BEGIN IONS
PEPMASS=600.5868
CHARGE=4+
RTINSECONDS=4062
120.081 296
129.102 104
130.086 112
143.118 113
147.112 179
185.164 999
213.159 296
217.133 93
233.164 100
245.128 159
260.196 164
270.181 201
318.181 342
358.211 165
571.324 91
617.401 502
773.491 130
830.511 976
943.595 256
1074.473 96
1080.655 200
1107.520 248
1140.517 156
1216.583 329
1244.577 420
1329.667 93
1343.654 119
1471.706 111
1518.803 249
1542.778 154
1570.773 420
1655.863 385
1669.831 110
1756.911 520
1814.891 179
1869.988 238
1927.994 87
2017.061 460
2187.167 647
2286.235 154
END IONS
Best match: IVGLFITHGHEDHIGGVPFLLK - 0.99
PTMs: none; Precursor mass error: +0.8 ppm; Matched intensity: 73%; Cleavages seen: 15 of 21; Protein match: Ribonuclease J 1 (rnj1, Q99V09); Location: 67-88; Taxon: Staphylococcus aureus
Explained peaks:
120.081 → imm. F
129.102 → y1-18
130.086 → y1-17
147.112 → y1
185.164 → a2
213.159 → b2
217.133 → internal PF-28
245.128 → internal PF
260.196 → y2
270.181 → b3
318.181 → internal GLF
358.211 → internal PFL
617.401 → y5
773.491 → y7
830.511 → y8
943.595 → y9
1080.655 → y10
1518.803 → y14
1655.863 → y15
1756.911 → y16
1869.988 → y17
2017.061 → y18
2187.167 → y20
2286.235 → y21

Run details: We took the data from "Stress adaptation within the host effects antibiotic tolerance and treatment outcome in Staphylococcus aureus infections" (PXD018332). The sample originates from Staphylococcus aureus. The digestion used trypsin. Instrument of acquisition: Q Exactive.